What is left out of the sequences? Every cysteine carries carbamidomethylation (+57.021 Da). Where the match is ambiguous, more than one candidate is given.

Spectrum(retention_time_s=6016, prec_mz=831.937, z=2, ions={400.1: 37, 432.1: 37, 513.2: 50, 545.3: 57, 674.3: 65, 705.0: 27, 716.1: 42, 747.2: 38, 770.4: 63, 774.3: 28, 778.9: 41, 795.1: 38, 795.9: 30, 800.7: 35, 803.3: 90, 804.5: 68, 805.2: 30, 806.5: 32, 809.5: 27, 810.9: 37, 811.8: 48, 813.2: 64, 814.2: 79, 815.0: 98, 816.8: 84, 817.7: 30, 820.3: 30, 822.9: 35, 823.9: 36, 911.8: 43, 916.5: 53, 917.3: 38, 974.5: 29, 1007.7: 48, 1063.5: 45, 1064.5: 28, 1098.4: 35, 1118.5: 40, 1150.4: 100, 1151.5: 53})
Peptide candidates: {"LTNALSFIEELEQR": "almost certain, 99%"}
Mods: none | Formula: C73H119N19O25 | Monoisotopic mass: 1661.8625 Da | Share of listed intensity explained: 41% | Backbone bonds with an ion: 8 of 13 | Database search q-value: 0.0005 | Order not shown by the fragments: L1-A4, E12-R14
Identified fragments: b4 = 400.1 | y3 = 432.1 | b5 = 513.2 | y4 = 545.3 | y5 = 674.3 | b7 = 747.2 | y6 = 803.3 | parent-18^2 = 822.9 | y7 = 916.5 | y7 iso1 = 917.3 | y8 = 1063.5 | y8 iso1 = 1064.5 | b10 = 1118.5 | y9 = 1150.4 | y9 iso1 = 1151.5

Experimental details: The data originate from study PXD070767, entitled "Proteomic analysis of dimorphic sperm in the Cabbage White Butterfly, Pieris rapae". Sample: Pieris rapae rapae. Sample details: health: wild-caught adult male. The proteins underwent trypsin digestion. The instrument in this experiment was Orbitrap Fusion Lumos; ions were fragmented by CID. Fragments were measured at unit resolution, so match them within 0.5 m/z.